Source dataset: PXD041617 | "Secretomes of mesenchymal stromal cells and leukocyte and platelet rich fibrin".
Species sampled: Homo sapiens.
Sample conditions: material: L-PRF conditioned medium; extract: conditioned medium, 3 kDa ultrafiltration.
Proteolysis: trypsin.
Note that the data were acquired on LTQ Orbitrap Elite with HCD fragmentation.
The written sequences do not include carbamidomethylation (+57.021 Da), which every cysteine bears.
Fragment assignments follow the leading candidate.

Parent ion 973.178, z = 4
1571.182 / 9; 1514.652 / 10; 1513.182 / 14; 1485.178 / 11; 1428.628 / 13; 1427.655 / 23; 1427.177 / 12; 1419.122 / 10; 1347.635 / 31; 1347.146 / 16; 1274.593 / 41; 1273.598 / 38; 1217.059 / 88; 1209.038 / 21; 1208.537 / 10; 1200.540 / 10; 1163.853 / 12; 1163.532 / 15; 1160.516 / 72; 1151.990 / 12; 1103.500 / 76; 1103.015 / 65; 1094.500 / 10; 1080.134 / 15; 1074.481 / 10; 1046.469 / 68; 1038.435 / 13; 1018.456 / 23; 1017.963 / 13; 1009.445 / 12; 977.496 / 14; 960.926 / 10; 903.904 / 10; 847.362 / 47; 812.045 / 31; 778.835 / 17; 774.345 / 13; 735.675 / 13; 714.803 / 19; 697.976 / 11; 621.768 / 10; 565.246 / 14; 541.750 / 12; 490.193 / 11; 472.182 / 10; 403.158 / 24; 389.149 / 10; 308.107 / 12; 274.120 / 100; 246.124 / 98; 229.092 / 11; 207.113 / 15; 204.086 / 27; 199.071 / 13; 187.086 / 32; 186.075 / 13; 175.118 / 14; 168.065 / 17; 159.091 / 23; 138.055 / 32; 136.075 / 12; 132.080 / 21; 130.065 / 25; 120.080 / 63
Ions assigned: y1 +R = 175.118, y9^2 = 541.750, y10^2 +C = 621.768, y11 +W = 1428.628, y11^2 = 714.803, y12^2 +Q = 778.835, y13^2 +H = 847.362, y13^3 = 565.246, y14^2 +I = 903.904, y15^2 +N = 960.926, y16^2 +N = 1017.963, y17^2 +G = 1046.469, y17^3 = 697.976, y18^2 +L = 1103.015, y18^3 = 735.675, y19^2 +D = 1160.516, y20^2 +L = 1217.059, y21^2 +I = 1273.598, y22^2 +F = 1347.146, y23^2 +C = 1427.177, y25^2 +GD = 1513.182, b2 +SW = 274.120, b3 +E = 403.158, b4 +S = 490.193, y16-17^2 = 1009.445, y18-17^2 = 1094.500, y19-17^2 = 1151.990, y20-17^2 = 1208.537, b4-18 = 472.182, a2 = 246.124, internal-NN = 229.092, internal-CF = 308.107, immonium F = 120.080, immonium Y = 136.075, immonium W = 159.091, y16^2 iso1 = 1018.456, y20-17^2 iso1 = 1209.038
Candidate peptides:
1. SWESFNNGDCFILDLGNNIHQWCGSNSNRYER - 99%
Molecular formula: C166H237N51O55S2
Calculated mass: 3888.6758 Da
Share of listed intensity explained: 65%
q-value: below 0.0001
From protein: Gelsolin (GSN, P06396)
Taxon: Homo sapiens
Specificity: one end was not made by the enzyme